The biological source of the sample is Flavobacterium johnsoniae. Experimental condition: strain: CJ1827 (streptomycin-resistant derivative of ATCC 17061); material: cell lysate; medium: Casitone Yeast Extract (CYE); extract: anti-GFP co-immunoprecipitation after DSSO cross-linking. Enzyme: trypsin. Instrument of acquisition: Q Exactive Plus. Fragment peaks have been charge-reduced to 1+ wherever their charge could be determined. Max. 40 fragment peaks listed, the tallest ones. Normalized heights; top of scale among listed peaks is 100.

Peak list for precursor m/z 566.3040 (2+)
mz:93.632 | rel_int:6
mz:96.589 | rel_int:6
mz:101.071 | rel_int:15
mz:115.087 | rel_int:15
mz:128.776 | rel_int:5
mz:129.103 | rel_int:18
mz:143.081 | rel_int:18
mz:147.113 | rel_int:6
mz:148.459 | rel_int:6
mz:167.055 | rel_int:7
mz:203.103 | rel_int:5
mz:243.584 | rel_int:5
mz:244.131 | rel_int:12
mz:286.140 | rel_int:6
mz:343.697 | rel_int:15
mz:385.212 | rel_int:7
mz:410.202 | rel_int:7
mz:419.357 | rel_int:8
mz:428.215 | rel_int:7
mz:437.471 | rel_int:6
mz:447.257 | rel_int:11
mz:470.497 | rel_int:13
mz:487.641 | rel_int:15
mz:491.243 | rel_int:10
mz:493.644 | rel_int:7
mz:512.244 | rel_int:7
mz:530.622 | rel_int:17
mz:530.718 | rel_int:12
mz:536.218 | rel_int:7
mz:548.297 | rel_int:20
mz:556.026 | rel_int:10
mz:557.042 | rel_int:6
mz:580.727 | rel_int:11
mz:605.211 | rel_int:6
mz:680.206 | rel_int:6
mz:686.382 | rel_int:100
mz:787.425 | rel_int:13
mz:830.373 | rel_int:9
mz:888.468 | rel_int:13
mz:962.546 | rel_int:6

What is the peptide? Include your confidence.
AATTTPAAATQK - 99%

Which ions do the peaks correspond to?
{"y7": 686.38, "y1-H2O": 129.10, "b2": 143.08, "imm. Q": 101.07, "y7++": 343.70, "a2": 115.09, "y8": 787.43, "y9": 888.47, "b3": 244.13, "y4": 447.26, "y8-H2O++": 385.21, "b5-H2O": 428.22, "y1": 147.11, "internal TT": 203.10}

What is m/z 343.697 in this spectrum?
m/z 343.697, ion y7++, the last 7 residues (PAAATQK), charge 2+.

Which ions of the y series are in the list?
y1, y4, y7, y8 and y9.

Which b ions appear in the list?
b2 and b3.

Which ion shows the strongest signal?
It is y7 at m/z 686.382: the last 7 residues (PAAATQK), charge 1+.